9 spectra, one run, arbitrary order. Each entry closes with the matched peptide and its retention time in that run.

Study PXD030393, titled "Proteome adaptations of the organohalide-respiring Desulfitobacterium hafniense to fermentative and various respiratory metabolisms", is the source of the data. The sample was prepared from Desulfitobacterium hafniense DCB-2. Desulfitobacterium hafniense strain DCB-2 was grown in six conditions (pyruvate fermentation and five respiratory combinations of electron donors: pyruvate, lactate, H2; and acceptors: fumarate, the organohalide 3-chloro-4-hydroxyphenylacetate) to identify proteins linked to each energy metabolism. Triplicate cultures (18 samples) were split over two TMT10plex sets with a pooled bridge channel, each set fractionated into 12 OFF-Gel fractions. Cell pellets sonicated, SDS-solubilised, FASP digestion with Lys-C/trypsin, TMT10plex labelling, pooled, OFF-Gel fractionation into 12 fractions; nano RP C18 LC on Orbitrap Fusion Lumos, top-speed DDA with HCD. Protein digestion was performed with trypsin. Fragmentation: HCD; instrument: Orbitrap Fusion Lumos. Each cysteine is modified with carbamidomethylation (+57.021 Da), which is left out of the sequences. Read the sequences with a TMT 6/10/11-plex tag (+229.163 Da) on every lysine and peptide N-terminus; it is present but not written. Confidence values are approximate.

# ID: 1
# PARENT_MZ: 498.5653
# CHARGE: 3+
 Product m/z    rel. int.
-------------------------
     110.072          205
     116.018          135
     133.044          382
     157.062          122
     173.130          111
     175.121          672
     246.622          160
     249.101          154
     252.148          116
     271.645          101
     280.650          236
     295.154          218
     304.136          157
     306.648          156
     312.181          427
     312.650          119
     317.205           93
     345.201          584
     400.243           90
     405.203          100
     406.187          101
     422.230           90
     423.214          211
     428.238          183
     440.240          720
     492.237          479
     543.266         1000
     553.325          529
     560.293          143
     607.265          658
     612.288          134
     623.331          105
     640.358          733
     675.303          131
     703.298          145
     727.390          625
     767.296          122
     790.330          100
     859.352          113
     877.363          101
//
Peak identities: 175.121 y1 +R | 312.181 y2 +H | 440.240 y3 +Q | 553.325 y4 +L | 640.358 y5 +S | 727.390 y6 +S | 345.201 b1 +D | 492.237 b2 +M(ox) | 607.265 b3 +D | 767.296 b4 +C | 295.154 y2-NH3 | 422.230 y3-H2O | 423.214 y3-NH3 | 623.331 y5-NH3 | 428.238 b2-CH4SO | 543.266 b3-CH4SO | 703.298 b4-CH4SO | 790.330 b5-CH4SO | 877.363 b6-CH4SO | 317.205 a1 | 110.072 imm(H) | 133.044 imm(C(cam))
Top candidate: DM(ox)DCSSLQHR
Estimated probability: 99%
Other contenders: nothing close
RT: 41.5 min

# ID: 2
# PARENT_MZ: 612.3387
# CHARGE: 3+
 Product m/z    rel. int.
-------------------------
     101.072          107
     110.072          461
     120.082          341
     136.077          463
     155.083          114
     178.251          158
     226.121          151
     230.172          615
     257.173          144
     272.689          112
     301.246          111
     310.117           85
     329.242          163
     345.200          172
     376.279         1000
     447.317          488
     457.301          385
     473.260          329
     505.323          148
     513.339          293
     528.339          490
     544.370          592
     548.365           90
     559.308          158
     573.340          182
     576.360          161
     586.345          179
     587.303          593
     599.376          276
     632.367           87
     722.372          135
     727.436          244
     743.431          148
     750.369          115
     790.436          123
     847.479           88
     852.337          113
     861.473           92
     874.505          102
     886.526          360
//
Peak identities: 376.279 y1 +K | 513.339 y2 +H | 257.173 y2++ | 345.200 b1 +D | 473.260 b2 +Q | 586.345 b3 +I | 101.072 imm(Q) | 110.072 imm(H) | 230.172 intact tag
Top candidate: DQIM(ox)ESLM(ox)IHK
Estimated probability: 99%
Other contenders: nothing close
RT: 77.2 min

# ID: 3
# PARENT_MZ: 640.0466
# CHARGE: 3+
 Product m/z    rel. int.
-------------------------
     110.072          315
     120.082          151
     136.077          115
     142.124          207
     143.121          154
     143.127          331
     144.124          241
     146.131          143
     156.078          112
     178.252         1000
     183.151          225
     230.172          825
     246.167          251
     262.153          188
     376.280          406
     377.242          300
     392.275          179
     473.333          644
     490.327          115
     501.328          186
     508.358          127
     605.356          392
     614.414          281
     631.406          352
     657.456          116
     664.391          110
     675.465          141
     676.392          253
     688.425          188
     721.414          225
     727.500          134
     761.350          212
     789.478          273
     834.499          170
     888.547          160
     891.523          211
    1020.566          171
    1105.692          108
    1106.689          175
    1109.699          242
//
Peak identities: 376.280 y1 +K | 473.333 y2 +P | 688.425 y4 +TN | 664.391 b4 | 721.414 b5 +G | 834.499 b6 +L | 891.523 b7 +G | 1020.566 b8 +E | 120.082 imm(F) | 230.172 intact tag
Top candidate: VTFSGLGEPLTNPK
Estimated probability: 99%
Other contenders: nothing close
RT: 98.9 min

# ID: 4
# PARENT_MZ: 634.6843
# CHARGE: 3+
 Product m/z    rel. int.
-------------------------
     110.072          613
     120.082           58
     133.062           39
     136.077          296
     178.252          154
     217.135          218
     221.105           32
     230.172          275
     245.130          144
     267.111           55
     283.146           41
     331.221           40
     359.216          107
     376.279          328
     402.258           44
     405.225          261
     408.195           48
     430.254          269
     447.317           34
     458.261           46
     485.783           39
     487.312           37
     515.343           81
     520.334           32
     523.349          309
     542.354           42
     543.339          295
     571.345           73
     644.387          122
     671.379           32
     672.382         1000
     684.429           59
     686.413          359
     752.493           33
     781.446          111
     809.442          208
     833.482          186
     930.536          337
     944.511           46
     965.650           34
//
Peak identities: 376.279 y1 +K | 523.349 y2 +F | 686.413 y3 +Y | 833.482 y4 +F | 930.536 y5 +P | 359.216 b1 +E | 430.254 b2 +A | 543.339 b3 +I | 672.382 b4 +E | 809.442 b5 +H | 405.225 b5++ | 331.221 a1 | 402.258 a2 | 515.343 a3 | 644.387 a4 | 781.446 a5 | 217.135 int. PF-CO | 245.130 int. PF | 267.111 int. EH | 408.195 int. YPF | 110.072 imm(H) | 120.082 imm(F) | 136.077 imm(Y) | 230.172 intact tag
Top candidate: EAIEHYPFYFK
Estimated probability: 99%
Other contenders: nothing close
RT: 93.3 min

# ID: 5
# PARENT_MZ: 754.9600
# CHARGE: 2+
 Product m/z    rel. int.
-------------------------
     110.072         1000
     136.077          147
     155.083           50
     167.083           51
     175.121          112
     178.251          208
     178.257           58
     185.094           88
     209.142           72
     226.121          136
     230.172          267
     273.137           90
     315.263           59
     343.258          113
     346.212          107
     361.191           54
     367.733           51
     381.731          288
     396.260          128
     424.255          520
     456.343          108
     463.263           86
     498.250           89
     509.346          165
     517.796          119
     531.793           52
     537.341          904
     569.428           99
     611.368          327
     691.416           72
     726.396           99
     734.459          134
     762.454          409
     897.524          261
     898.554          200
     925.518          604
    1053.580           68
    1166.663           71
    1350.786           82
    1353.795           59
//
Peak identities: 175.121 y1 +R | 611.368 y5 | 726.396 y6 +D | 1053.580 y9 +LVD | 1166.663 y10 +L | 343.258 b1 +L | 456.343 b2 +L | 569.428 b3 +L | 898.554 b6 +VDD | 315.263 a1 | 110.072 imm(H) | 230.172 intact tag
Top candidate: LLLVDDHSVLR
Estimated probability: 99%
Other contenders: nothing close
RT: 92.5 min

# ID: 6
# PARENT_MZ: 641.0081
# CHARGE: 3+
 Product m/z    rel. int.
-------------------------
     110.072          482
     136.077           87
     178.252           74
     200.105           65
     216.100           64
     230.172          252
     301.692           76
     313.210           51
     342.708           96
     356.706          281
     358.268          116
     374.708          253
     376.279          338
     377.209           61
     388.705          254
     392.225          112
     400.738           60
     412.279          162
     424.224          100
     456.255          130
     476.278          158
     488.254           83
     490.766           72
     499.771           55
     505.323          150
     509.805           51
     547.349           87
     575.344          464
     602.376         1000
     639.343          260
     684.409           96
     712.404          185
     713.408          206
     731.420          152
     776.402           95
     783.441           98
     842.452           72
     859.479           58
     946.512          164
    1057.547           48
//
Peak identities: 376.279 y1 +K | 505.323 y2 +E | 602.376 y3 +P | 301.692 y3++ | 731.420 y4 +E | 859.479 y5 +Q | 946.512 y6 +S | 377.209 b1 +M(ox) | 476.278 b2 +V | 639.343 b3 +Y | 776.402 b4 +H | 388.705 b4++ | 424.224 b5++ +A | 488.254 b6++ +Q | 358.268 y1-H2O | 713.408 y4-H2O | 842.452 y5-NH3 | 1057.547 y7-NH3 | 412.279 b2-CH4SO | 575.344 b3-CH4SO | 712.404 b4-CH4SO | 783.441 b5-CH4SO | 200.105 int. AQ | 216.100 int. QS | 110.072 imm(H) | 136.077 imm(Y) | 230.172 intact tag
Top candidate: M(ox)VYHAQSQEPEK
Estimated probability: 99%
Other contenders: nothing close
RT: 53.8 min

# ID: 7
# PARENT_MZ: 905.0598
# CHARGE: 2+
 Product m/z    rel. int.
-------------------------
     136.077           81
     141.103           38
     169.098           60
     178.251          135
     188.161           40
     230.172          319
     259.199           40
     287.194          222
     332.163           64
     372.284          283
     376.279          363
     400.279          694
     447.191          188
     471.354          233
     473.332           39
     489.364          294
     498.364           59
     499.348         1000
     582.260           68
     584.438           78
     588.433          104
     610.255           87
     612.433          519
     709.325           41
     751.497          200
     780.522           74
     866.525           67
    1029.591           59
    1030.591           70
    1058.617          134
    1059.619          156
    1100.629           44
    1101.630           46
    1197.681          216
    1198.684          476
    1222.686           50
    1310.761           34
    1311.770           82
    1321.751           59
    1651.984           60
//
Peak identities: 376.279 y1 +K | 489.364 y2 +L | 588.433 y3 +V | 751.497 y4 +Y | 866.525 y5 +D | 1029.591 y6 +Y | 1100.629 y7 +A | 1197.681 y8 +P | 1310.761 y9 +L | 287.194 b1 +G | 400.279 b2 +L | 499.348 b3 +V | 612.433 b4 +L | 780.522 b6 +PA | 1058.617 b8 +YD | 259.199 a1 | 372.284 a2 | 471.354 a3 | 584.438 a4 | 141.103 int. PA-CO | 169.098 int. PA | 332.163 int. PAY | 447.191 int. PAYD | 610.255 int. PAYDY | 709.325 int. PAYDYV | 136.077 imm(Y) | 230.172 intact tag | 1030.591 y6 iso1 | 1059.619 b8 iso1 | 1101.630 y7 iso1
Top candidate: GLVLPAYDYVLK
Estimated probability: 99%
Other contenders: nothing close
RT: 114.2 min

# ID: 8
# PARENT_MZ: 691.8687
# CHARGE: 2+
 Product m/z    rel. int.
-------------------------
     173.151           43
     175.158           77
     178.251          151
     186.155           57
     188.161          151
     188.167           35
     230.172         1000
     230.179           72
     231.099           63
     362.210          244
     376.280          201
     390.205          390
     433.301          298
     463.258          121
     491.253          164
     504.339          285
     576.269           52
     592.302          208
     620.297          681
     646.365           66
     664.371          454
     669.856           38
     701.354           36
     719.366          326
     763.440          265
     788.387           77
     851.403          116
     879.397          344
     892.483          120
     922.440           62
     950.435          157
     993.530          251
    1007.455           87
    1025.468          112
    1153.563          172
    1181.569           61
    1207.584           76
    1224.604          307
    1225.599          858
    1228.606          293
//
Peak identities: 376.280 y1 +K | 433.301 y2 +G | 504.339 y3 +A | 664.371 y4 +C | 763.440 y5 +V | 892.483 y6 +E | 993.530 y7 +T | 390.205 b1 +C | 491.253 b2 +T | 620.297 b3 +E | 719.366 b4 +V | 879.397 b5 +C | 950.435 b6 +A | 1007.455 b7 +G | 646.365 y4-H2O | 701.354 b4-H2O | 362.210 a1 | 463.258 a2 | 592.302 a3 | 851.403 a5 | 922.440 a6 | 231.099 int. TE | 230.172 intact tag
Top candidate: CTEVCAGK
Estimated probability: 99%
Other contenders: nothing close
RT: 57.3 min

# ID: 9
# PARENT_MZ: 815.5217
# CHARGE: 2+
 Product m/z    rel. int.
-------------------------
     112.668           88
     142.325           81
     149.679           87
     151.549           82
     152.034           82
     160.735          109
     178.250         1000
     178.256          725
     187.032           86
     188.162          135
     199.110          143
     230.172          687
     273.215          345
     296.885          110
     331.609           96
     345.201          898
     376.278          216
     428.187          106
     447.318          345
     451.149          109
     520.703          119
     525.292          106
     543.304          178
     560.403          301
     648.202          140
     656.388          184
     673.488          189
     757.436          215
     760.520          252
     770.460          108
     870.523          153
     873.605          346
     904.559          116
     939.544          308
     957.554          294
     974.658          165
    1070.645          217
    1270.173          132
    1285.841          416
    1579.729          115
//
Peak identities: 376.278 y1 +K | 447.318 y2 +A | 560.403 y3 +I | 673.488 y4 +L | 760.520 y5 +S | 873.605 y6 +L | 974.658 y7 +T | 1285.841 y10 +PTL | 345.201 b1 +D | 543.304 b3 +PT | 656.388 b4 +L | 757.436 b5 +T | 870.523 b6 +L | 957.554 b7 +S | 1070.645 b8 +L | 525.292 b3-H2O | 939.544 b7-H2O | 199.110 int. PT | 230.172 intact tag
Top candidate: DPTLTLSLIAK
Estimated probability: 99%
Other contenders: nothing close
RT: 110.3 min